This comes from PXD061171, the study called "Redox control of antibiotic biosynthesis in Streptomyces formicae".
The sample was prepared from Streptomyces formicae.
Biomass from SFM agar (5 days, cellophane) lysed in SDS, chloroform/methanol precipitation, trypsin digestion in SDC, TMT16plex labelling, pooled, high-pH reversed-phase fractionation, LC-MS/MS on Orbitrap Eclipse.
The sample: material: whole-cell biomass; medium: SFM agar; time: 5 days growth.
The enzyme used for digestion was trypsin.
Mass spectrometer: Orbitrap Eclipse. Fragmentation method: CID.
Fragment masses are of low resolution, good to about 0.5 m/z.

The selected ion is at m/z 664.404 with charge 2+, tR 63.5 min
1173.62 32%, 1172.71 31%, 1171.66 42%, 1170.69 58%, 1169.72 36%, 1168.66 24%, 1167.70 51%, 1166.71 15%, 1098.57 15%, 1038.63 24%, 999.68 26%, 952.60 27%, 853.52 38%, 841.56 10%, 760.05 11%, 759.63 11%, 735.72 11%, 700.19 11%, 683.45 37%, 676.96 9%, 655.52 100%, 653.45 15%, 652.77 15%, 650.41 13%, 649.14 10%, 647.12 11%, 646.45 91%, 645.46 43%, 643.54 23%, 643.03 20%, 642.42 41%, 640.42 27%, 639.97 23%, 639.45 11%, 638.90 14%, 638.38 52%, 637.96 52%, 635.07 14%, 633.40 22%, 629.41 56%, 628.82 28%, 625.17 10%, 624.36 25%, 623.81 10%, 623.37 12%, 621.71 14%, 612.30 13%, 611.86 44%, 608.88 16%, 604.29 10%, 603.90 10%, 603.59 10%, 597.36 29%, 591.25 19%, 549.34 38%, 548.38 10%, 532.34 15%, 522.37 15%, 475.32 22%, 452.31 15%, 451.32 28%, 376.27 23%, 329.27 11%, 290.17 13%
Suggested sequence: (tmtpro)-AVGLPVGTPGR, 99%
PTMs: a TMTpro tag on the N-terminus
Elemental formula: C53[13C]7H103N15[15N]2O16
From protein: Secreted protein (KY5_3374c, A0A291Q9U0)
Measured neutral mass: 1326.793 Da
Peptide ends: one end was not made by the enzyme
Interpreted peaks: [(329.27, "y3"), (683.45, "y7"), (853.52, "y9"), (952.60, "y10"), (376.27, "b1"), (475.32, "b2"), (532.34, "b3"), (645.46, "b4"), (841.56, "b6"), (999.68, "b8"), (655.52, "prec-H2O 2+")]